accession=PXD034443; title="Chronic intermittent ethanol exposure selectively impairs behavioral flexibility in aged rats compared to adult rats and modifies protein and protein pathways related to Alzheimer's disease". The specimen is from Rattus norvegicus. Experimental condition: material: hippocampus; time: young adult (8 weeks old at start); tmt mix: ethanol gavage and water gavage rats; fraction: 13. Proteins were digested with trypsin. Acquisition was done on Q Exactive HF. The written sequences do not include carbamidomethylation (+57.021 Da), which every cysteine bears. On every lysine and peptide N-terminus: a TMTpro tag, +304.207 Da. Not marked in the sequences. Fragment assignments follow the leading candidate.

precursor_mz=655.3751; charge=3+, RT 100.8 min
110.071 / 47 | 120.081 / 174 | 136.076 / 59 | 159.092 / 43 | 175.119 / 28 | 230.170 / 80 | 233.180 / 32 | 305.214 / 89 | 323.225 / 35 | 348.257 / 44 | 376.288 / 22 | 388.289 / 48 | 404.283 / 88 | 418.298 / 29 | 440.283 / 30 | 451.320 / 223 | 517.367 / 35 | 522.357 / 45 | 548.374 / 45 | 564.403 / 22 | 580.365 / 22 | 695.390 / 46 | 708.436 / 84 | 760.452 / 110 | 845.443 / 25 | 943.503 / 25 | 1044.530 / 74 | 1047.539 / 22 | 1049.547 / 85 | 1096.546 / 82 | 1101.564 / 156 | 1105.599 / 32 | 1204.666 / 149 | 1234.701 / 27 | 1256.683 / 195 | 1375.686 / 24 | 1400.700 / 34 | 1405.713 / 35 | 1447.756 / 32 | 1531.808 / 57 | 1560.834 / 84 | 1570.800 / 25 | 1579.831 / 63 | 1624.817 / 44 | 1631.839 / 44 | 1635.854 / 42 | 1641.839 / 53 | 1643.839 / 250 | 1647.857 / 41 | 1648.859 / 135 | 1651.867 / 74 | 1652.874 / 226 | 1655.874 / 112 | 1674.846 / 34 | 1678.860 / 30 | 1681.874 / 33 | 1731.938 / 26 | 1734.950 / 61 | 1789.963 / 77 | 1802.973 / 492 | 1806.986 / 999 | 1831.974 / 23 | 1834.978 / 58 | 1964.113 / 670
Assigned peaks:
y1 451.320
y2 522.357
y3 708.436
y4 845.443
y6 1105.599
y7 1204.666
y9 1447.756
y10 1560.834
b1 404.283
b2 517.367
b4 760.452
b8 1256.683
a1 376.288
precursor 1964.113
immonium F 120.081
immonium W 159.092
cleaved tag 305.214
Proposed peptide: VLQDVFLDWAK + a sodium ion in place of a proton (+21.982 Da) (site open)
Reliability: 90%
Also possible: none
Protein match: Cytochrome P450, family 46, subfamily a, polypeptide 1 (Cyp46a1, A0ABK0LFA2)
Protein positions: 59-69
Observed mass: 1963.103 Da